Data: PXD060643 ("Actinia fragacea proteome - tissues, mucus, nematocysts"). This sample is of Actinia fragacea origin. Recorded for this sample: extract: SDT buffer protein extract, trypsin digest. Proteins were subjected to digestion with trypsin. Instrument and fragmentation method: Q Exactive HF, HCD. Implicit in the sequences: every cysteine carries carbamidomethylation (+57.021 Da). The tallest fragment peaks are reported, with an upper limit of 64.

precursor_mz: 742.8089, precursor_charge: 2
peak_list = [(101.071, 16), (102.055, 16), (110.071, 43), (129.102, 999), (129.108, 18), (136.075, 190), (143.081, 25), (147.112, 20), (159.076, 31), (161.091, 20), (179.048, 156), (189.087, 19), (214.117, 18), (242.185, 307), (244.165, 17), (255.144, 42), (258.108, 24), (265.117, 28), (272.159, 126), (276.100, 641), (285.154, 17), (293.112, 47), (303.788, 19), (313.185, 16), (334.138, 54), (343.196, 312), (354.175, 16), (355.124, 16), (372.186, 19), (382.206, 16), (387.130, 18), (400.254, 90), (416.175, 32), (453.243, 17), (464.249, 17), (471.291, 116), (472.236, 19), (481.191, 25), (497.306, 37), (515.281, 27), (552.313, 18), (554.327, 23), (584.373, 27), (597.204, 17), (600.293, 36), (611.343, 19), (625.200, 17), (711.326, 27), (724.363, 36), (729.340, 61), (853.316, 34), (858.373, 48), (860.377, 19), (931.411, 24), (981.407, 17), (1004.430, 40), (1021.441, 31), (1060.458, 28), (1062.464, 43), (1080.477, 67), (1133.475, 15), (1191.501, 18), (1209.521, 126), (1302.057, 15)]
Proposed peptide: STYEEQDKVEPC [confident]
Elemental formula: C61H93N15O26S; Calculated monoisotopic mass: 1483.6137 Da; Bonds covered: 8 of 11; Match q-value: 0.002; Termini: one end was not made by the enzyme
Annotated peaks:
y1 179.05
y2 276.10
y8 1004.43
y9 1133.48
b2 189.09
b4 481.19
b7 853.32
b8 981.41
b9 1080.48
b10 1209.52
y3-H2O 387.13
b3-H2O 334.14
b9-H2O 1062.46
b10-H2O 1191.50
a2 161.09
internal DKV 343.20
internal QDK 372.19
internal DKVE 472.24
immonium Q 101.07
immonium E 102.06
immonium Y 136.08